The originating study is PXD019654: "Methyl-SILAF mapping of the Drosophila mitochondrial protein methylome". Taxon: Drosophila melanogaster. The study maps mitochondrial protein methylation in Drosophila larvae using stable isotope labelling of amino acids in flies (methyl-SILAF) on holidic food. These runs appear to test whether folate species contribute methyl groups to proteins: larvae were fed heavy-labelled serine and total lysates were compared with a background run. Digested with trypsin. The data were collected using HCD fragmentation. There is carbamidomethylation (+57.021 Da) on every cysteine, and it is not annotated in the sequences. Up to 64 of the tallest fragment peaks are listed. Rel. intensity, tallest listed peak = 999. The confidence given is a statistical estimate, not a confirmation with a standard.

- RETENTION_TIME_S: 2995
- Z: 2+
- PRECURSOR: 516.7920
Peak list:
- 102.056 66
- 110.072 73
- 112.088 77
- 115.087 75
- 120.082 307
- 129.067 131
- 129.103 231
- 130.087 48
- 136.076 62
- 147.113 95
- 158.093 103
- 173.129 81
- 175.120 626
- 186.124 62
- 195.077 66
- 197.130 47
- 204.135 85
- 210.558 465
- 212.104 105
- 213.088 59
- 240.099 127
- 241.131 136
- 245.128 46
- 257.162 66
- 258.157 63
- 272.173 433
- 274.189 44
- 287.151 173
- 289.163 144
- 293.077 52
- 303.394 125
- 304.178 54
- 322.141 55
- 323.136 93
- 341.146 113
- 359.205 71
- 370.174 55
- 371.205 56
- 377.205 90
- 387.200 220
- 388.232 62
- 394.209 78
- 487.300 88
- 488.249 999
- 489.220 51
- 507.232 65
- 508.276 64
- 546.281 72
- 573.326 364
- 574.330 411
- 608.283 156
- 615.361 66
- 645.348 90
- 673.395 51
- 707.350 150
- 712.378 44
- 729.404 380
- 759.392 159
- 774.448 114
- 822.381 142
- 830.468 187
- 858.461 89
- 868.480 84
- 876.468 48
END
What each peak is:
175.12 y1 +R
274.19 y2 +V
388.23 y3 +N
487.30 y4 +V
615.36 y5 +Q
729.40 y6 +N
304.18 b2 +FR
546.28 b4 +NQ
645.35 b5 +V
759.39 b6 +N
858.46 b7 +V
158.09 y1-NH3
257.16 y2-NH3
371.21 y3-NH3
712.38 y6-NH3
868.48 y7-NH3
287.15 b2-NH3
830.47 a7
508.28 precursor-NH3 2+
112.09 Imm-R-NH3
120.08 Imm-F
Shortlist:
#1 FRNQVNVR: 0.99
Formula: C44H73N17O12 | Theoretical neutral mass: 1031.5625 Da | Error: +6.8 ppm | Source protein: Small ribosomal subunit protein uS5m (mRpS5, Q8SYP9) | Location: 391-398 | Taxon: Drosophila melanogaster | Observed mass: 1031.569 Da